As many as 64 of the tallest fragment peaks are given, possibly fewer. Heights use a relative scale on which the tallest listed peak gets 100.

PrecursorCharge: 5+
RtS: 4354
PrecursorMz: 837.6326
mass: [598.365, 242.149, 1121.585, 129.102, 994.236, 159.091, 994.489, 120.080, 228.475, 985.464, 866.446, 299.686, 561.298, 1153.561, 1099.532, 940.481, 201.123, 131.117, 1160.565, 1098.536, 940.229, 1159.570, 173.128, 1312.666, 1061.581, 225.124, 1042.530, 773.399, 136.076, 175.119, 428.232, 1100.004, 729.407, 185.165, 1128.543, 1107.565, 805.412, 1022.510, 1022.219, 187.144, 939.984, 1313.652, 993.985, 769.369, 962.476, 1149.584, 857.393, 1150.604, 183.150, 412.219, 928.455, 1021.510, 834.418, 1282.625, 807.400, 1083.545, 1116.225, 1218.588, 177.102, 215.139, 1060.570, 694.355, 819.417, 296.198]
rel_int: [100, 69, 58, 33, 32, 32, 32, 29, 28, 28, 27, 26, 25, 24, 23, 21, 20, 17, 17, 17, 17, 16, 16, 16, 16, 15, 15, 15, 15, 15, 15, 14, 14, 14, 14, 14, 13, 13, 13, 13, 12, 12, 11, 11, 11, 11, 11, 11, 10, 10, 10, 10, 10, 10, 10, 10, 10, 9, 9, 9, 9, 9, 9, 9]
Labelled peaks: [(175.119, "y1"), (598.365, "y6"), (299.686, "y6 2+"), (729.407, "y7"), (1121.585, "y11"), (561.298, "y11 2+"), (773.399, "y15 2+"), (866.446, "y16 2+"), (1153.561, "y22 2+"), (769.369, "y22 3+"), (242.149, "b2"), (428.232, "b3"), (1083.545, "b19 2+"), (1313.652, "b36 3+"), (225.124, "b2-NH3"), (173.128, "int VT-CO"), (201.123, "int VT"), (412.219, "int PGKE"), (120.080, "F immonium"), (159.091, "W immonium")]
Top hit: LQWPGKEPQVTFPIKEPSCSSLWTSHVPASHMPLAAAR (0.90)
PTMs: none | Formula: C190H291N51O52S2 | Precursor mass error: +3.1 ppm | Intensity explained: 45% | Bond coverage: 11 of 37 | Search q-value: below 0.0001 | Source protein: WD repeat-containing protein 25 (WDR25, Q64LD2) | Position in protein: 96-133 | Taxon: Homo sapiens | Neutral mass: 4183.127 Da | Residues the ladder does not order: L1-Q2, P4-E16, P17-C19, S20-L22, T24-V27, P28-H31, P33-A36

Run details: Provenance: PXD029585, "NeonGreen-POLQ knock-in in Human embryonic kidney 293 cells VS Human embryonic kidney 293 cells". Source organism: Homo sapiens. Experimental condition: strain: HEK-293T; material: nuclear extract; extract: mNeonGreen-Trap immunoprecipitation. The proteins underwent trypsin digestion. Fragmentation was carried out by HCD, with Orbitrap Exploris 480 as the instrument.